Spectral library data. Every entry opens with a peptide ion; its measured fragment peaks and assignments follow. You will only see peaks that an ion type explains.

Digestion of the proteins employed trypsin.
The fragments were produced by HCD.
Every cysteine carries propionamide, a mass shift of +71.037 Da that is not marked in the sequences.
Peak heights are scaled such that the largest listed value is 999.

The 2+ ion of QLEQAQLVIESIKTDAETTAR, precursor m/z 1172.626
175.118 355 y1
201.124 129 int SI
214.155 148 a2
242.149 251 b2
328.160 140 int QAQ
448.249 153 y4
482.223 185 b4-NH3
553.259 217 b5-NH3
648.335 368 y6
681.317 161 b6-NH3
698.349 144 b6
794.402 185 b7-NH3
864.411 156 y8
910.482 166 b8
992.499 381 y9
1164.097 423 p-NH3++
1192.617 419 y11
1321.646 496 y12
1434.752 999 y13
1533.825 748 y14
1646.868 317 y15
1774.961 315 y16
Probability: 99%

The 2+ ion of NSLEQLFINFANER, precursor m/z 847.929
120.081 345 imm. F
173.128 108 int SL-CO
174.087 106 a2
175.119 333 y1
183.112 91 int SL-H2O
184.071 69 b2-H2O
200.138 95 int IN-CO
201.123 107 int SL
202.082 293 b2
215.139 113 int LE-CO
228.134 97 int IN
240.097 80 int EQ-H2O
242.149 95 int QL
243.133 149 int LE
258.108 118 int EQ
261.159 70 int LF
287.170 70 a3
297.155 231 b3-H2O
298.138 89 b3-NH3
315.166 447 b3
353.180 80 int LEQ-H2O
371.193 159 int LEQ
418.202 101 y3
426.198 70 b4-H2O
444.208 171 b4
489.241 173 y4
636.306 182 y5
685.355 105 b6
750.351 629 y6
863.436 569 y7
1010.504 999 y8
1123.588 490 y9
1234.625 120 y10-NH3
1251.649 371 y10
1363.662 68 y11-NH3
1380.691 320 y11
Probability: 99%

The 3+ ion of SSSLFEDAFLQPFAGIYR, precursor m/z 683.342
173.129 62 int SL-CO
175.119 223 y1
191.117 49 int AF-CO
201.123 57 int SL
217.133 112 int PF-CO
219.114 64 int AF
233.165 96 int LF-CO
242.150 86 int LQ
244.092 121 b3-H2O
245.127 68 int PF
261.159 68 int LF
277.117 46 int FE
316.164 39 int PFA
332.196 56 int AFL
334.139 41 int DAF
338.182 43 y2
357.175 65 b4-H2O
392.144 59 int FED
412.225 57 y7++
451.265 40 y3
508.290 140 y4
579.324 212 y5
726.393 154 y6
823.444 999 y7
837.369 46 b8
934.478 109 y8-NH3
951.499 97 y8
1064.591 48 y9
Probability: 99%

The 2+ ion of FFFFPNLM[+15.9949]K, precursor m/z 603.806
84.081 77 imm. K-NH3
86.097 275 imm. L/I
87.056 17 imm. N
120.081 999 imm. F
129.102 109 y1-H2O
130.086 27 y1-NH3
147.113 31 y1
200.140 13 int NL-CO
212.103 51 int PN
228.135 12 int NL
267.149 464 a2
294.147 49 y2
295.144 231 b2
325.187 45 int PNL
343.236 13 y3-CH4SO
407.230 32 y3
442.211 29 b3
472.219 23 int PNLM[+15.9949]
554.328 143 y5-CH4SO
618.326 197 y5
701.397 56 y6-CH4SO
765.392 60 y6
848.465 61 y7-CH4SO
912.460 37 y7
Probability: 99%

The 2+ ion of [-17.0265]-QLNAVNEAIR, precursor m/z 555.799
84.045 53 a1
86.097 573 imm. L/I
87.056 143 imm. N
143.118 176 int AV-CO
158.093 77 y1-NH3
171.112 74 int AV
175.119 306 y1
186.087 48 int NA
197.128 199 a2
201.087 36 int EA
207.111 30 b2-H2O
225.122 153 b2
244.093 44 int NE
271.175 28 y2-NH3
285.157 25 int NAV
288.203 69 y2
311.170 35 a3
315.129 61 int NEA
339.166 999 b3
359.239 143 y3
382.208 74 a4
410.202 341 b4
488.282 125 y4
584.313 32 y5-H2O
585.299 69 y5-NH3
602.324 835 y5
701.392 427 y6
772.428 130 y7
Probability: 99%

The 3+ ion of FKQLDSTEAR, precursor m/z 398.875
84.045 330 imm. E-H2O
84.081 732 imm. K-NH3
86.097 999 imm. L/I
88.040 87 imm. D
101.071 141 imm. Q
102.055 198 imm. E
112.087 78 imm. R-NH3
120.081 678 imm. F
158.092 110 y1-NH3
175.119 532 y1
246.156 370 y2
276.170 95 b2
357.182 58 y3-H2O
375.196 309 y3
386.213 69 b3-H2O
404.227 105 b3
476.246 151 y4
563.275 188 y5
632.336 72 b5
678.304 70 y6
Probability: 99%